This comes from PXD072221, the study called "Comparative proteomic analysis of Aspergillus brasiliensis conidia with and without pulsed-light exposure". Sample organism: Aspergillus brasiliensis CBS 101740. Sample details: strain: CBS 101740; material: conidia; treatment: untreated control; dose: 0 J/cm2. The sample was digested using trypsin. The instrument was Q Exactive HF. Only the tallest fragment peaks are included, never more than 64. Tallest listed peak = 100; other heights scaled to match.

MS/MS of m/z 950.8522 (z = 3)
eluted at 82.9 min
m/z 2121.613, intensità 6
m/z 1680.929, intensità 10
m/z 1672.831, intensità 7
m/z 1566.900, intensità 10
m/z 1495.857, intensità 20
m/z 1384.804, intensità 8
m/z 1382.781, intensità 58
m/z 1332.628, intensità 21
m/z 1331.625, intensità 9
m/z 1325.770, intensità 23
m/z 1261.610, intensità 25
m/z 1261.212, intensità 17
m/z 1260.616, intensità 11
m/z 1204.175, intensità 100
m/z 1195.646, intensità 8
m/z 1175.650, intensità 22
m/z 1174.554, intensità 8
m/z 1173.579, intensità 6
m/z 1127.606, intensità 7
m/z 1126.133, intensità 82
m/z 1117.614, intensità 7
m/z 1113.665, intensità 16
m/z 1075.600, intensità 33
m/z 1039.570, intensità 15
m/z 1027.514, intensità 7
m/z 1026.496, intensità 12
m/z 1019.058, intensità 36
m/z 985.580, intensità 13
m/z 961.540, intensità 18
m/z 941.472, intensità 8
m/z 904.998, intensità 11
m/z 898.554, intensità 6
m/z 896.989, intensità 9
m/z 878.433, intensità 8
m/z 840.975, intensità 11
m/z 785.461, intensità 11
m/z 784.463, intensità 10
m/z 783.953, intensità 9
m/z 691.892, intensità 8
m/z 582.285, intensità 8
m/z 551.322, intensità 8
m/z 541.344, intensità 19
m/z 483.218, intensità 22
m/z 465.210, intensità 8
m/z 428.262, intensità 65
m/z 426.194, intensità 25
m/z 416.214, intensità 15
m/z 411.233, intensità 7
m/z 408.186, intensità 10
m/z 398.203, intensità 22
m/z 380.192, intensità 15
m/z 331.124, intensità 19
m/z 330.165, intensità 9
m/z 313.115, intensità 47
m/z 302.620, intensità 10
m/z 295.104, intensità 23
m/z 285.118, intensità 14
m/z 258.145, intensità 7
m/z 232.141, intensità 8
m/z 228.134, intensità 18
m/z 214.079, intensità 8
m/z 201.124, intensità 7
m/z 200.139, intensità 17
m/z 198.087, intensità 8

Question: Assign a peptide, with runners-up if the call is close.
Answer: EGGSIGVTLDIQNALGPDKSIMLLPVGR - 0.99

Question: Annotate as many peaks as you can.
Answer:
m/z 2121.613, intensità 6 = ?
m/z 1680.929, intensità 10 = y16
m/z 1672.831, intensità 7 = ?
m/z 1566.900, intensità 10 = y15
m/z 1495.857, intensità 20 = y14
m/z 1384.804, intensità 8 = ?
m/z 1382.781, intensità 58 = y13
m/z 1332.628, intensità 21 = ?
m/z 1331.625, intensità 9 = ?
m/z 1325.770, intensità 23 = y12
m/z 1261.610, intensità 25 = ?
m/z 1261.212, intensità 17 = ?
m/z 1260.616, intensità 11 = ?
m/z 1204.175, intensità 100 = y23^2+
m/z 1195.646, intensità 8 = y23-NH3^2+
m/z 1175.650, intensità 22 = y22^2+
m/z 1174.554, intensità 8 = ?
m/z 1173.579, intensità 6 = ?
m/z 1127.606, intensità 7 = ?
m/z 1126.133, intensità 82 = y21^2+
m/z 1117.614, intensità 7 = y21-NH3^2+
m/z 1113.665, intensità 16 = y10
m/z 1075.600, intensità 33 = y20^2+
m/z 1039.570, intensità 15 = ?
m/z 1027.514, intensità 7 = ?
m/z 1026.496, intensità 12 = ?
m/z 1019.058, intensità 36 = y19^2+
m/z 985.580, intensità 13 = y9
m/z 961.540, intensità 18 = y18^2+
m/z 941.472, intensità 8 = ?
m/z 904.998, intensità 11 = y17^2+
m/z 898.554, intensità 6 = y8
m/z 896.989, intensità 9 = ?
m/z 878.433, intensità 8 = ?
m/z 840.975, intensità 11 = y16^2+
m/z 785.461, intensità 11 = y7
m/z 784.463, intensità 10 = ?
m/z 783.953, intensità 9 = y15^2+
m/z 691.892, intensità 8 = y13^2+
m/z 582.285, intensità 8 = b7-H2O
m/z 551.322, intensità 8 = ?
m/z 541.344, intensità 19 = y5
m/z 483.218, intensità 22 = b6-H2O
m/z 465.210, intensità 8 = ?
m/z 428.262, intensità 65 = y4
m/z 426.194, intensità 25 = b5-H2O
m/z 416.214, intensità 15 = ?
m/z 411.233, intensità 7 = y4-NH3
m/z 408.186, intensità 10 = ?
m/z 398.203, intensità 22 = int(GPDK)
m/z 380.192, intensità 15 = ?
m/z 331.124, intensità 19 = b4
m/z 330.165, intensità 9 = int(TLD)
m/z 313.115, intensità 47 = b4-H2O
m/z 302.620, intensità 10 = ?
m/z 295.104, intensità 23 = ?
m/z 285.118, intensità 14 = ?
m/z 258.145, intensità 7 = int(GSI)
m/z 232.141, intensità 8 = y2
m/z 228.134, intensità 18 = ?
m/z 214.079, intensità 8 = ?
m/z 201.124, intensità 7 = int(SI)
m/z 200.139, intensità 17 = ?
m/z 198.087, intensità 8 = ?

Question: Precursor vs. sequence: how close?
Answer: Theory gives m/z 950.8513; the error is then +0.9 ppm.